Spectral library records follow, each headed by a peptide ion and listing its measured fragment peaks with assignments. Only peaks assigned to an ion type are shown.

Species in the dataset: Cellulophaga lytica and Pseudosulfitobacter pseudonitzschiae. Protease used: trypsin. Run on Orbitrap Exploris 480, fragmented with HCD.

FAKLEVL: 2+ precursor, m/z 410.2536
120.081	100	F immonium
132.102	87	y1
191.118	18	a2
200.139	9	internal AK
219.112	8	b2
231.171	11	y2
243.133	8	internal LE
295.172	7	b5²⁺
342.203	10	y3-H2O
347.209	9	b3
371.228	11	internal KLE
442.277	22	b4-H2O
460.294	17	b4
470.301	17	internal KLEV
561.336	7	a5
571.324	5	b5-H2O
589.335	73	b5
601.393	21	y5
654.422	4	y6-H2O
660.412	9	a6
670.394	3	b6-H2O
672.429	21	y6
688.403	42	b6
Assignment confidence: confident, 99%